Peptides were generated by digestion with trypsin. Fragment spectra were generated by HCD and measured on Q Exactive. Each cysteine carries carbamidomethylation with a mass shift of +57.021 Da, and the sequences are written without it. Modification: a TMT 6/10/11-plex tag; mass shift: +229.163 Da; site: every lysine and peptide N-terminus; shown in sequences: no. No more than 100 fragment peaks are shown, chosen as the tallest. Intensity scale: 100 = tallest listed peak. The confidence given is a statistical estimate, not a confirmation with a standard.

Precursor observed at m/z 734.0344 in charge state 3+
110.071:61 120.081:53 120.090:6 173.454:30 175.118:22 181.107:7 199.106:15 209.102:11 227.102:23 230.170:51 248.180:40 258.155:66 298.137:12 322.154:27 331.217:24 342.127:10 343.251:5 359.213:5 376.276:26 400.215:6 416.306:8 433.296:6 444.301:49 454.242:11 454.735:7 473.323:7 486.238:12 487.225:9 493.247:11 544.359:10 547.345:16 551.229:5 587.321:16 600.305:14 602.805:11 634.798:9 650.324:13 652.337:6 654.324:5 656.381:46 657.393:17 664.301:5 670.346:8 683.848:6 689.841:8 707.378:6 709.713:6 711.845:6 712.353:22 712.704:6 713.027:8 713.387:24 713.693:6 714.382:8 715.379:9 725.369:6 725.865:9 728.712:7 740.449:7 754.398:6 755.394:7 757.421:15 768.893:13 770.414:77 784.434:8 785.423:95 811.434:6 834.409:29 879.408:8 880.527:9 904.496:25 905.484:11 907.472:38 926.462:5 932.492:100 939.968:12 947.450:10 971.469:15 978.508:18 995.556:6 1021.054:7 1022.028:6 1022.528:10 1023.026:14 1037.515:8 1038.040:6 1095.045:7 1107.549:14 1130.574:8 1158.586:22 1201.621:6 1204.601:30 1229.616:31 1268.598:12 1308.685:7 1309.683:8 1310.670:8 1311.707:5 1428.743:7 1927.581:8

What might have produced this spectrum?
TLPDEFPEAHGLINDM[Oxidation]R
Confidence in the match: confident, 99%

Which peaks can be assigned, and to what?
H immonium = 110.071; F immonium = 120.081; y1 = 175.118; AH-CO internal = 181.107; PE-CO internal = 199.106; AH internal = 209.102; PE internal = 227.102; cleaved tag = 230.170; y2-CH4SO = 258.155; PEA internal = 298.137; y2 = 322.154; b1 = 331.217; PDE internal = 342.127; a2 = 416.306; b2 = 444.301; y8-CH4SO++ = 454.242; y8++ = 486.238; y4-CH4SO = 487.225; y4 = 551.229; y5-CH4SO = 600.305; y11-CH4SO++ = 602.805; y11++ = 634.798; b4 = 656.381; y5 = 664.301; b10++ = 683.848; b11++ = 712.353; precursor-CH4SO+++ = 712.704; y6-CH4SO = 713.387; b12++ = 768.893; y7-CH4SO = 770.414; b5 = 785.423; y7 = 834.409; a6 = 904.496; y8-CH4SO = 907.472; b6 = 932.492; b15++ = 939.968; y8 = 971.469; y9-CH4SO = 978.508; y10-CH4SO = 1107.549; b8 = 1158.586; a9 = 1201.621; y11-CH4SO = 1204.601; b9 = 1229.616; y11 = 1268.598

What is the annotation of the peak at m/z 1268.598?
The m/z 1268.598 peak is y11, meaning the last 11 residues (PEAHGLINDMR), charge 1+.